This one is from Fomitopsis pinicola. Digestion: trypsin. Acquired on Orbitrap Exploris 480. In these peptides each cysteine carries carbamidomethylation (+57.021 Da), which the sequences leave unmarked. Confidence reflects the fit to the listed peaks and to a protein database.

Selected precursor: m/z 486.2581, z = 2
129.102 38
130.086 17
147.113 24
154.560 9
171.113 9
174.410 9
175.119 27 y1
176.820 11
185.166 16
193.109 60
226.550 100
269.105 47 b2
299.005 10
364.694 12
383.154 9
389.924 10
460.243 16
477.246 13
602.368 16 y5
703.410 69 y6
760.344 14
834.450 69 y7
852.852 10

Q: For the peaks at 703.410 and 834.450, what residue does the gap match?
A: Spacing 131.040 -> methionine (M), residue mass 131.040.

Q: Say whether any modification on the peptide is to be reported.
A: No, none to report.

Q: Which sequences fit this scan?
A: HMTQSVLR - 99%

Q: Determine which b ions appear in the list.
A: b2.

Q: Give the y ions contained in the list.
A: y1, y5, y6 and y7.

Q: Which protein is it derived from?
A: Calnexin (DAEQUDRAFT_808914, A0A165T5L9, Daedalea quercina), residues 597 to 604 (not unique: other genes encoding it, 1).

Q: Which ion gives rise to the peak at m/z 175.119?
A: m/z 175.119 represents y1, namely the last residue (R), charge 1+.